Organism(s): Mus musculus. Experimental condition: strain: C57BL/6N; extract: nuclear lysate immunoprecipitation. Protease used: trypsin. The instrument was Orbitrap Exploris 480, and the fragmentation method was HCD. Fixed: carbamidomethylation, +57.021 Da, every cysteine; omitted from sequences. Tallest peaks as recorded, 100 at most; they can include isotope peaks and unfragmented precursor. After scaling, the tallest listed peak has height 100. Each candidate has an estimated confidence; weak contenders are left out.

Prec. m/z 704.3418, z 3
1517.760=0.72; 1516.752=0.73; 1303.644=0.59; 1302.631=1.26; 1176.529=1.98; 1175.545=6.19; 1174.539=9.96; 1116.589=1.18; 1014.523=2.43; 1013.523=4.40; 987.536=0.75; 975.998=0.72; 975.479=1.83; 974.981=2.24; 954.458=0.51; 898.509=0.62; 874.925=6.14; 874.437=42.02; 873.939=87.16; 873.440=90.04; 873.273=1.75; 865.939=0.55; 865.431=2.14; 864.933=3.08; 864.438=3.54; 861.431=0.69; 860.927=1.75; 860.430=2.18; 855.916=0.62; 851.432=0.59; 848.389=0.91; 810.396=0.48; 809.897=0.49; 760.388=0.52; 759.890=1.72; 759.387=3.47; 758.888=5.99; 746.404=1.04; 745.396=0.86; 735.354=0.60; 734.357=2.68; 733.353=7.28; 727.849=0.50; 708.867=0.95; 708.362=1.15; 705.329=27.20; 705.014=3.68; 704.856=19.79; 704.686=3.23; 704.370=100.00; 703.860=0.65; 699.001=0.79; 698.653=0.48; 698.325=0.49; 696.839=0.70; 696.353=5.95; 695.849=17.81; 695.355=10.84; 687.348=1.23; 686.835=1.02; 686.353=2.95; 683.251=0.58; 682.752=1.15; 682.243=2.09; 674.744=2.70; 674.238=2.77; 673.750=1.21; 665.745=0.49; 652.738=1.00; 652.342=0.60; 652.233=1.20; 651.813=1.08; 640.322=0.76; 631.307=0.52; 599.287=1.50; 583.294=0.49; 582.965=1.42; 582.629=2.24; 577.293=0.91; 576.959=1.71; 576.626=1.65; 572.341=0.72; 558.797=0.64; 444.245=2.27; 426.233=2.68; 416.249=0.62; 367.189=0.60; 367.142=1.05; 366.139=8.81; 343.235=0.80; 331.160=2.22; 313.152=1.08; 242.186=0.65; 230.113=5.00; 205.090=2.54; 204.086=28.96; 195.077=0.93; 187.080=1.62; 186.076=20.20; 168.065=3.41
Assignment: TQTLKPTQDPTECVK plus O-linked sugar of composition HexNAc1Hex1 (+365.132 Da), site not determined
Confidence in the match: fairly high
Other possibilities: n/a
Precursor neutral mass: 2110.004 Da
Marked peaks: HexNAc-2H2O oxonium 168.065, HexNAc-H2O oxonium 186.076, HexNAc-H2O oxonium iso1 187.080, HexNAc oxonium 204.086, HexNAc oxonium iso1 205.090, b2 230.113, internal LK 242.186, b3-H2O 313.152, b3 331.160, internal TLK 343.235, HexHexNAc oxonium 366.139, HexHexNAc oxonium iso1 367.142, a4 416.249, b4-H2O 426.233, b4 444.245, Y0^3+ 582.629, Y0^3+ iso1 582.965, Y0^3+ iso2 583.294, y11^2+ 651.813, y12^2+ 708.362, y12^2+ iso1 708.867, y6 733.353, y6 iso1 734.357, y13^2+ 758.888, y13^2+ iso1 759.387, y13^2+ iso2 759.890, y13^2+ iso3 760.388, y7 848.389, Y0^2+ 873.440, Y0^2+ iso1 873.939, Y0^2+ iso2 874.437, Y1^2+ 974.981, Y1^2+ iso1 975.479, b9 1013.523, b9 iso1 1014.523, y10 1174.539, y10 iso1 1175.545, y11 1302.631, y11 iso1 1303.644